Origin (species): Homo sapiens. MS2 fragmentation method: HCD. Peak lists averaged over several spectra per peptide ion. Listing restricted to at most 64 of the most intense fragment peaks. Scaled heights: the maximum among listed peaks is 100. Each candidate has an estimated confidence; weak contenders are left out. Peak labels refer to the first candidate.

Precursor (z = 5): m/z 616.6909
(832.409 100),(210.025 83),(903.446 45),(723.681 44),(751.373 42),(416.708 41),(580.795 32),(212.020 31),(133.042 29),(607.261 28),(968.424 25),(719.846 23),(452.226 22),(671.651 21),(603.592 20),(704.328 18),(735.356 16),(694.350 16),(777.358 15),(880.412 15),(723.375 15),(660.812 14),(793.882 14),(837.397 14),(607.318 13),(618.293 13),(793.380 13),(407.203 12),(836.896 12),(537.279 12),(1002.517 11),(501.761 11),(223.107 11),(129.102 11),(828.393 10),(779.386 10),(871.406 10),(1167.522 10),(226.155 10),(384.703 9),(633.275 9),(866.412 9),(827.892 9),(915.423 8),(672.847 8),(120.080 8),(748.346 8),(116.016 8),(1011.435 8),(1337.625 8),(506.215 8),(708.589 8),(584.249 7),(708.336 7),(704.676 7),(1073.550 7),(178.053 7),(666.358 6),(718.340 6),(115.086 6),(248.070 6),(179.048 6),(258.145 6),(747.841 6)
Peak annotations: y7 (832.409); y8 (903.446); y20+++ (723.681); b7 (751.373); y7++ (416.708); y11++ (580.795); imm C(cam) (133.042); y5 (607.261); b9 (968.424); b13++ (719.846); y8++ (452.226); y18+++ (671.651); y13++ (704.328); y6 (735.356); b6 (694.350); b16++ (880.412); a7 (723.375); y12++ (660.812); b14++ isotope (793.882); b15++ isotope (837.397); b5 (607.318); b14++ (793.380); b3 (407.203); b15++ (836.896); y10++ (537.279); y9 (1002.517); y9++ (501.761); a2 (223.107); b15-H2O++ isotope (828.393); b16-H2O++ (871.406); int(PK) (226.155); b15-H2O++ (827.892); imm F (120.080); y14++ isotope (748.346); y4 (506.215); y19+++ (704.676); y10 (1073.550); a6 (666.358); int(SC[+57.0215]) (248.070); y1 (179.048); int(GVT) (258.145); y14++ (747.841)
Suggested sequence: SYRISSGC[+57.0215]GVTRNFSSC[+57.0215]SAVAPKTGNRC[+57.0215] [0.99]
Modifications: carbamidomethylation on C8, carbamidomethylation on C17 and carbamidomethylation on C28
Cleavages seen: 20 of 27
From protein: Keratin, type II cuticular Hb5 (KRT85, P78386)
Species: Homo sapiens